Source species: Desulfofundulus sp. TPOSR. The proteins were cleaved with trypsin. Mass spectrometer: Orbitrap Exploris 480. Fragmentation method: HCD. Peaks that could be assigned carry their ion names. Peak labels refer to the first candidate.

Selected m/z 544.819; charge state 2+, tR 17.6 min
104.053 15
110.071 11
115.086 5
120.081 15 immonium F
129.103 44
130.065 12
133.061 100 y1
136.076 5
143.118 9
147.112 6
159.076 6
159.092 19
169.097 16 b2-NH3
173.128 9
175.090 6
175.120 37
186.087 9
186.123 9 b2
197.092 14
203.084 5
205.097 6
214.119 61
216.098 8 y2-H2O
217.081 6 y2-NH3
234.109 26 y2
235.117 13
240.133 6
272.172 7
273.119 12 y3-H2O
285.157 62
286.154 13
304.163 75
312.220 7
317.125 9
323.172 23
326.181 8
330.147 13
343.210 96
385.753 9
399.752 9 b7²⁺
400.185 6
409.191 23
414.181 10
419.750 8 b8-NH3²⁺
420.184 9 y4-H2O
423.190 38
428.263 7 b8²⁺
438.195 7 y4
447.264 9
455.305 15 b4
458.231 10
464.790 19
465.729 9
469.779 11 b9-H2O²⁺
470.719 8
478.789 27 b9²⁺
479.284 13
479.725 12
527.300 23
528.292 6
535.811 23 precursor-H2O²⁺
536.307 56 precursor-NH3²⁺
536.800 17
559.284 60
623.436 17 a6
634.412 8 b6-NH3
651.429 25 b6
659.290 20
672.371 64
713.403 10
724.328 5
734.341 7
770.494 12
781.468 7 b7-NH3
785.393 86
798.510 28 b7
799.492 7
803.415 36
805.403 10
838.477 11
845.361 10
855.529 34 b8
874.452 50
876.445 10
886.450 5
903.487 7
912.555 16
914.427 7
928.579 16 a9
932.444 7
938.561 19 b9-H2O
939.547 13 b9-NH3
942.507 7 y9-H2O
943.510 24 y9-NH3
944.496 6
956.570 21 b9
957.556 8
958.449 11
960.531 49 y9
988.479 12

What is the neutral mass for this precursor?
1087.623 Da = 2 × (m/z − 1.00728).

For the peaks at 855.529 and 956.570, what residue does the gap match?
The gap amounts to 101.041; the matching residue is threonine (T) at residue mass 101.048.

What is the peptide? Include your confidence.
KGLRPVFGTN
ID confidence: 0.99

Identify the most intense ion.
At m/z 133.061 the ion is y1, which denotes the last residue (N), charge 1+.

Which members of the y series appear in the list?
y1, y2, y4 and y9.

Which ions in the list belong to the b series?
b2, b4, b6, b7, b8 and b9.

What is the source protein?
Putative heme d1 biosynthesis radical SAM protein NirJ2 (SAMN02745219_03071, A0A1M6L7A9, Desulfofundulus thermosubterraneus), residues 73 to 82.